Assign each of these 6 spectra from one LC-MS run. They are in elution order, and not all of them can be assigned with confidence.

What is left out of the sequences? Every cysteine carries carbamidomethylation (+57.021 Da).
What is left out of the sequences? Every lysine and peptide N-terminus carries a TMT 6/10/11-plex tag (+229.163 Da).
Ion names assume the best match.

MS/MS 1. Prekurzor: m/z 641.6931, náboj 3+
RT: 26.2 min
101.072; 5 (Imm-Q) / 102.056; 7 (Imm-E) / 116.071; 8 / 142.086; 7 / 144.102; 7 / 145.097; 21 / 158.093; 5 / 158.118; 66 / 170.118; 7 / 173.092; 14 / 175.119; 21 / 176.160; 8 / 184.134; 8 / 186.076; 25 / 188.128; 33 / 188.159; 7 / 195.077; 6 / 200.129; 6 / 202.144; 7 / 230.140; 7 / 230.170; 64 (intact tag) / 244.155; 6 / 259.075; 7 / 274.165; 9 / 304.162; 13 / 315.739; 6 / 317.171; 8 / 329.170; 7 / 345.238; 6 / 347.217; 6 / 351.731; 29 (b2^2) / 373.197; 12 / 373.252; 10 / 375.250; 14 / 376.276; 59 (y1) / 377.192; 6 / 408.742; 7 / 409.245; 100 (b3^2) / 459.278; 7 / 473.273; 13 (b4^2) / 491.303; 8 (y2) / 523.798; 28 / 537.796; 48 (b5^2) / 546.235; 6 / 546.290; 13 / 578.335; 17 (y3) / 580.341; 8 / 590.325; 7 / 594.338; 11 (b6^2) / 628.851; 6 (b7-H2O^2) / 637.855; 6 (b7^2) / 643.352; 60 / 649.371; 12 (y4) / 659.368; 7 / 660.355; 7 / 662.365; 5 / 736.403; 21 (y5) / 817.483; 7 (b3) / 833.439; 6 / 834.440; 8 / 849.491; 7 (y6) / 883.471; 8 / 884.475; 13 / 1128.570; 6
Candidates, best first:
#1 KDDQEISASDK: near certain, 99%
Molecular formula: C73[13C]12H142N17[15N]3O29
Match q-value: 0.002
Source protein: Titin (Ttn, A2ASS6)
Location: 5598-5608
Organism: Mus musculus
Measured neutral mass: 1922.057 Da
Order not shown by the fragments: K1-D2

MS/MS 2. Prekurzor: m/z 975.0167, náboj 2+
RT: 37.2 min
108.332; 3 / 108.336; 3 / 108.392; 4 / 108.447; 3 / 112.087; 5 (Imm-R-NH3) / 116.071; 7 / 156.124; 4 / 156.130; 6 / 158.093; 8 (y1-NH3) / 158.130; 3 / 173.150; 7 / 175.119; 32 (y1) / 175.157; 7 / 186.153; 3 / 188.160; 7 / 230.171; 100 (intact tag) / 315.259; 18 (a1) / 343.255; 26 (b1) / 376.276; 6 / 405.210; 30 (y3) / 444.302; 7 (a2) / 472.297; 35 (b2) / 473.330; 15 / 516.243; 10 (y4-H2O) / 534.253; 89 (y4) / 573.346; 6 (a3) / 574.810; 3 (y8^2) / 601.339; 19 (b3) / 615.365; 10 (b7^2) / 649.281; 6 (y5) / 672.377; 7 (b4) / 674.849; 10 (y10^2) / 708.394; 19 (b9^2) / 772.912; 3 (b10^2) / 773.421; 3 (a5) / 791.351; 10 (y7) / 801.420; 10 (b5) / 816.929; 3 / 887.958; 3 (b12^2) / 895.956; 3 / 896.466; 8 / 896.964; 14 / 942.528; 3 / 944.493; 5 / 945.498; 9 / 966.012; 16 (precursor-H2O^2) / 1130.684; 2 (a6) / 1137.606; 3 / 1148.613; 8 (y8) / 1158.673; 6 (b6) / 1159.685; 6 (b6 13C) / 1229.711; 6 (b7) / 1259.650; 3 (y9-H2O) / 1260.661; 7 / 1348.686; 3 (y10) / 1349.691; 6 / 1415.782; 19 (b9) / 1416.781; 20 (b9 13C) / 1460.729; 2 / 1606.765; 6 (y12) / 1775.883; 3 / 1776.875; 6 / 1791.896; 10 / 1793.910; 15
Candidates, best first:
#1 LEEAEKAADESE(+14.02)R: very likely, 85%
Molecular formula: C76[13C]8H139N19[15N]2O31
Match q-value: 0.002
Measured neutral mass: 1948.019 Da
Order not shown by the fragments: S11-E12

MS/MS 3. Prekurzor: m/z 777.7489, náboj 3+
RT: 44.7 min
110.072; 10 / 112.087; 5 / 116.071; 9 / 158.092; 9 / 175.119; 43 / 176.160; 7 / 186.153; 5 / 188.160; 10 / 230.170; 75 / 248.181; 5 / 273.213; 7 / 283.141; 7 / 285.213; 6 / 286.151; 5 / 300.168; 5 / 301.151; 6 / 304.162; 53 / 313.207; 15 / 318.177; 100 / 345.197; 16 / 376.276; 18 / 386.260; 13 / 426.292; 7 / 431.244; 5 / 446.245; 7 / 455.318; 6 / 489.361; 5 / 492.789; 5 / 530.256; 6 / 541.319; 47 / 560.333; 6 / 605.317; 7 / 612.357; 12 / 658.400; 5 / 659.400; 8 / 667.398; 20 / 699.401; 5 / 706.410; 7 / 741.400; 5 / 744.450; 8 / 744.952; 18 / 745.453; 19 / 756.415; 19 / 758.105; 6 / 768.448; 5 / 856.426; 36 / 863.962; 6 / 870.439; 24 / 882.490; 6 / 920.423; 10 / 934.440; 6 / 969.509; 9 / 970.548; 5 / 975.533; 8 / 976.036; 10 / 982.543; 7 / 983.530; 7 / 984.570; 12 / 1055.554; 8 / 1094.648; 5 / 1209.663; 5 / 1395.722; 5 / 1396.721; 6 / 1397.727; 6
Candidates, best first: no peptide assigned
Measured neutral mass: 2330.225 Da

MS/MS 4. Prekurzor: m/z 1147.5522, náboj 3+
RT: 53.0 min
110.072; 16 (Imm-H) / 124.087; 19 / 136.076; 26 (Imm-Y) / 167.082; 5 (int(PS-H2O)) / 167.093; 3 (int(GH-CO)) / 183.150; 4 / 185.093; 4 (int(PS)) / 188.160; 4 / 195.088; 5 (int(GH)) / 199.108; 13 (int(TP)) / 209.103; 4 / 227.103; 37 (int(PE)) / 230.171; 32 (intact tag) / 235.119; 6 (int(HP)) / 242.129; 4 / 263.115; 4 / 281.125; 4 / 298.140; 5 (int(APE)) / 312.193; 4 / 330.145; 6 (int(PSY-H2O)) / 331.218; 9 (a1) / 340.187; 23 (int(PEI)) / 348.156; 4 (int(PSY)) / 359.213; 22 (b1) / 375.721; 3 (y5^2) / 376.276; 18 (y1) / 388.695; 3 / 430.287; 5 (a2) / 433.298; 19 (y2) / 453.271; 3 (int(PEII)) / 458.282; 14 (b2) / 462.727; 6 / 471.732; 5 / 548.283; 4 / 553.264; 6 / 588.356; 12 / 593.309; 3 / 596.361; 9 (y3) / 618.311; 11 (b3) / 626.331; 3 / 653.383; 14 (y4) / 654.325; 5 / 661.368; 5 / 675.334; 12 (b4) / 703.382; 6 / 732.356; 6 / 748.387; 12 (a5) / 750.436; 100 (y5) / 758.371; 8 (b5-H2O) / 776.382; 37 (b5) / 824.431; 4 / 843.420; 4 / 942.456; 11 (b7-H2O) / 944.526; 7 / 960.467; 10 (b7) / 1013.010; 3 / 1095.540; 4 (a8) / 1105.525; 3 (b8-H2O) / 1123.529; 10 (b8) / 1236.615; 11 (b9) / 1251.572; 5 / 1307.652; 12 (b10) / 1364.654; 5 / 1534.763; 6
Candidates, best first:
#1 EVCGTPSYLAPEIIQCSMDDGHPGYGK selected as M+1: near certain, 98%
Molecular formula: C143[13C]8H233N35[15N]2O48S3
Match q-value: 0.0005
Source protein: Phosphorylase b kinase gamma catalytic chain, skeletal muscle/heart isoform (Phkg1, P07934)
Location: 183-209
Organism: Mus musculus
Measured neutral mass: 3439.635 Da (M+1 peak)
Order not shown by the fragments: P6-S7, P11-H22

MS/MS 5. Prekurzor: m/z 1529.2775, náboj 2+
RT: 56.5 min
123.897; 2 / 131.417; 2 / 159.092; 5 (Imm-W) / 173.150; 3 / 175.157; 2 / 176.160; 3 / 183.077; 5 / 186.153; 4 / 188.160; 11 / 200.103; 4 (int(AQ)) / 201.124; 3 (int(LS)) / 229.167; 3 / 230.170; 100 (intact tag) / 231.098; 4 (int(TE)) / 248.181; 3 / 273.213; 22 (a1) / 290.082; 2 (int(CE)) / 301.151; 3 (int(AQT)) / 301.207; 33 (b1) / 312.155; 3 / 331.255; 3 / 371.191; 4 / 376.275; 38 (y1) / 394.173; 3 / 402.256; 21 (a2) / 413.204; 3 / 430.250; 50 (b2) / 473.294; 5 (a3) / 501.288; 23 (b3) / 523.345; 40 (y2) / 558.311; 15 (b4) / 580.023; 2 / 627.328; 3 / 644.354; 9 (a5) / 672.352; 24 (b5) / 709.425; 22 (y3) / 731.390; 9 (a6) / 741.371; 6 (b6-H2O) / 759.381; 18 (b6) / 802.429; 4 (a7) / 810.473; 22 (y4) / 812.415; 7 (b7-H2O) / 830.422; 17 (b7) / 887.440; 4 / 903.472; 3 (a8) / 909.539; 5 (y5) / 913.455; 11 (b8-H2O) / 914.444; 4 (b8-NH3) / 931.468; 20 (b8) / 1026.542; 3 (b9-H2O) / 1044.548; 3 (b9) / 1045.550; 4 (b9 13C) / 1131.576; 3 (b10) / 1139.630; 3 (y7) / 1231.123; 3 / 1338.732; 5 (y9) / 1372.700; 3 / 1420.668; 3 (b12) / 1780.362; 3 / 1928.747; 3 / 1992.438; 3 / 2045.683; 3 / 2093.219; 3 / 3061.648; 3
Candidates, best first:
#1 AEAGNSATLSCEVAQAQTEVTWFK selected as M+1: near certain, 99%
Molecular formula: C127[13C]8H212N32[15N]2O44S
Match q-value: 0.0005
Source protein: Obscurin (Obscn, A2AAJ9)
Organism: Mus musculus
Measured neutral mass: 3056.540 Da (M+1 peak)
Order not shown by the fragments: C11-E12, V13-Q15, A16-Q17, T18-E19

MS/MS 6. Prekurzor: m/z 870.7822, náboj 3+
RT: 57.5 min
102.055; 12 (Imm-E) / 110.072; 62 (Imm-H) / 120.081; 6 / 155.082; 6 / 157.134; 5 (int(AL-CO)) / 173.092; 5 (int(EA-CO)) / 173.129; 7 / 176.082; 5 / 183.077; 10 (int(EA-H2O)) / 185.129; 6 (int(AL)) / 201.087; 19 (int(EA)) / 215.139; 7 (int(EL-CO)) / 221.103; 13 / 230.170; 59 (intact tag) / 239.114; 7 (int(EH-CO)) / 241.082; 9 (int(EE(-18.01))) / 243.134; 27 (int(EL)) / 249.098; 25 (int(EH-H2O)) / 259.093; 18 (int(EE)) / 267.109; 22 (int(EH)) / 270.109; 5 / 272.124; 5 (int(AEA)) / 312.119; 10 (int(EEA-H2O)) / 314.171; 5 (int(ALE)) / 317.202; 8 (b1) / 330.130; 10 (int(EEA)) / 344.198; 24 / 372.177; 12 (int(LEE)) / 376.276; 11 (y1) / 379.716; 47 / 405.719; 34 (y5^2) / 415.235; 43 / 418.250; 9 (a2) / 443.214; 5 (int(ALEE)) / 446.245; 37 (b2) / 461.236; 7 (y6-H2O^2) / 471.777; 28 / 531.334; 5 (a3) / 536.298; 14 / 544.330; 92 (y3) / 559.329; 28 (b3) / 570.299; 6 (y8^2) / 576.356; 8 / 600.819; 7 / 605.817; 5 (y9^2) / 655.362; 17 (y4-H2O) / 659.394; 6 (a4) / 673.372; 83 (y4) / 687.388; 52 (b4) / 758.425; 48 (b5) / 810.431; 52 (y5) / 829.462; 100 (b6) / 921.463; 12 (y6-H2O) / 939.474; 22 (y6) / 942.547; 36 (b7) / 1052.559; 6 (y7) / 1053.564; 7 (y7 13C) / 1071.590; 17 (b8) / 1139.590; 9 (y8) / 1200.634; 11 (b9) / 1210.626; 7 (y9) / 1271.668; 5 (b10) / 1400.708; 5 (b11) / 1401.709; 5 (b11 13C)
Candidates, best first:
#1 SELQAALEEAEASLEHEE(-18.01)GK: very likely, 85%
Molecular formula: C106[13C]8H182N26[15N]2O41
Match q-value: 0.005
Source protein: Myosin-1 (Myh1, Q5SX40)
Location: 1545-1564
Organism: Mus musculus
Measured neutral mass: 2609.325 Da
Order not shown by the fragments: E18-G19

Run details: Organism of origin: Mus musculus. Recorded for this sample: strain: C57BL/6 background; material: tibialis anterior muscle; health: mixed: healthy and Duchenne muscular dystrophy models; time: 16 weeks of age; multiplexed genotypes: wild type, mdx, mdx52 (3 mice each); fraction: IEF fraction 31. Protease used: trypsin. The instrument in this experiment was Q Exactive; ions were fragmented by HCD.